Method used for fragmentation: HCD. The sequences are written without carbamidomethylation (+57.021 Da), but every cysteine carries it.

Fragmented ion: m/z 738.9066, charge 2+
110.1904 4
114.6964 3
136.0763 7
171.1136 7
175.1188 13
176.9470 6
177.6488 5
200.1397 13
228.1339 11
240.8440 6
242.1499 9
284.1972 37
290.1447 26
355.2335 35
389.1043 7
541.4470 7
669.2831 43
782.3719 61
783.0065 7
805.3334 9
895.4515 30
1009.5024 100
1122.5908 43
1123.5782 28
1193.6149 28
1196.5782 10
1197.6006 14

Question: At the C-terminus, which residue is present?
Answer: Arginine, written R.

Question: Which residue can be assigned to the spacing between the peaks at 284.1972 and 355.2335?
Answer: The match is alanine (A): gap 71.0363, residue mass 71.0371.

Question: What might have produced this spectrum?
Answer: LGLAINLITYDDR
Reliability: 0.99

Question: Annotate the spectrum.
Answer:
y8	1009.5024
y6	782.3719
y5	669.2831
b3	284.1972
b4	355.2335
y7	895.4515
y10	1193.6149
y2	290.1447
y1	175.1188
int. IN-CO	200.1397
int. IN	228.1339
int. GLA	242.1499
imm. Y	136.0763
b2	171.1136

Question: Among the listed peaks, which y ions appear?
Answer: y1, y2, y5, y6, y7, y8 and y10.